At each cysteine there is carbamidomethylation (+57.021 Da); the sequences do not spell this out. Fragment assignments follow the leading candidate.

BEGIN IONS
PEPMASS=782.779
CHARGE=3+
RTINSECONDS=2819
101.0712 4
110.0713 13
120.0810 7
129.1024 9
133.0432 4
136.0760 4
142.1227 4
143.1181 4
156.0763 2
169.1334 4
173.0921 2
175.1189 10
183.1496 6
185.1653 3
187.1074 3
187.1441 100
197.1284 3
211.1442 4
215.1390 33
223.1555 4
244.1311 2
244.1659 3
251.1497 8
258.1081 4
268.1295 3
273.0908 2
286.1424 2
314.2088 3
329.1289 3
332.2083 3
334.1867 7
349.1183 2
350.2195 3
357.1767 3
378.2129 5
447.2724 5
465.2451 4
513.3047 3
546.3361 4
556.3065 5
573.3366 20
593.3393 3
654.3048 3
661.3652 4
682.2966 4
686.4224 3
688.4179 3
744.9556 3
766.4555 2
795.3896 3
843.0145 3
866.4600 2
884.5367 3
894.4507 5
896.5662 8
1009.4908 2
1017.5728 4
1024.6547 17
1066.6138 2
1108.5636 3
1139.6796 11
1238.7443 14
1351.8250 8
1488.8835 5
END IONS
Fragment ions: 110.07 is H immonium | 133.04 is C(cam) immonium | 175.12 is y1 | 183.15 is internal LP-CO | 187.11 is internal VS | 187.14 is a2 | 197.13 is b2-H2O | 211.14 is internal LP | 215.14 is b2 | 223.16 is internal HL-CO | 244.13 is internal DK | 251.15 is internal HL | 268.13 is internal PST-H2O | 286.14 is internal PST | 314.21 is b3 | 334.19 is internal PVH | 349.12 is internal SCT | 350.22 is internal VHL | 447.27 is internal PVHL | 465.25 is internal HLVD | 556.31 is y5-NH3 | 573.34 is y5 | 661.37 is internal PVHLVD | 686.42 is y6 | 744.96 is y13^2+ | 766.46 is y7-NH3 | 843.01 is y15^2+ | 884.54 is y16-H2O^2+ | 896.57 is y8 | 1024.65 is y9 | 1066.61 is y19^2+ | 1108.56 is b10 | 1139.68 is y10 | 1238.74 is y11 | 1351.83 is y12 | 1488.88 is y13
Candidates, best first:
1. TIVSCTPVHLVDKLPLPSTLR: 0.99
PTMs: only the fixed ones
Formula: C105H180N28O30S
Monoisotopic mass: 2345.3141 Da
Intensity explained: 76%
Order not fixed by the main ion series: T1-I2, S4-T6, P7-V8, L14-P15, P17-L20

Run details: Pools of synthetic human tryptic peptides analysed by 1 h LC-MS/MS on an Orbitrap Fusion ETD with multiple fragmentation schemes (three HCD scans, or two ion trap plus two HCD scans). Sample conditions: run type: standard. Fragment ions were generated by HCD. These are synthetic peptides, not a digest.